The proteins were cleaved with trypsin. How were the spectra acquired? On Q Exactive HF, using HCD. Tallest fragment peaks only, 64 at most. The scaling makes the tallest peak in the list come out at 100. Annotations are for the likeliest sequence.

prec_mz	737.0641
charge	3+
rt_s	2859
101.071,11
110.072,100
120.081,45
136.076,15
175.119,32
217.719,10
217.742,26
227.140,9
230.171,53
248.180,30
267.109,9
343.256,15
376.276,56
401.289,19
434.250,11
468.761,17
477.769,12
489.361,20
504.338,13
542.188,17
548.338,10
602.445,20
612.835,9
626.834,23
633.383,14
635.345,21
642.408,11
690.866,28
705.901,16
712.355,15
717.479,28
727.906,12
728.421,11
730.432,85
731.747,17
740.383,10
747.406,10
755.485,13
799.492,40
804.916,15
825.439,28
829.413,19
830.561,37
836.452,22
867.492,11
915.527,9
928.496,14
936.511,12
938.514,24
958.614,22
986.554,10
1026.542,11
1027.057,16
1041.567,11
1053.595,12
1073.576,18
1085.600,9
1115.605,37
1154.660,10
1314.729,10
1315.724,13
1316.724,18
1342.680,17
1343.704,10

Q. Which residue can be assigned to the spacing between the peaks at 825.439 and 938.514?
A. The spacing comes out at 113.075. That corresponds to leucine or isoleucine (L/I), residue mass 113.084.

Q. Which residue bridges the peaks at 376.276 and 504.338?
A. Gap 128.062: glutamine (Q), residue mass 128.059.

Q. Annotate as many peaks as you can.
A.
| m/z | ion |
|---|---|
| 376.276 | y1 |
| 504.338 | y2 |
| 633.383 | y3 |
| 730.432 | y4 |
| 867.492 | y5 |
| 434.250 | y5 2+ |
| 712.355 | b4 |
| 825.439 | b5 |
| 938.514 | b6 |
| 1085.600 | b7 |
| 1342.680 | b9 |
| 740.383 | b10 2+ |
| 101.071 | Imm-Q |
| 110.072 | Imm-H |
| 120.081 | Imm-F |
| 136.076 | Imm-Y |
| 230.171 | whole tag |

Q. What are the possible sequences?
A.
- [TMT6plex]-DYFGLIFQEHPEQK[TMT6plex] (confident)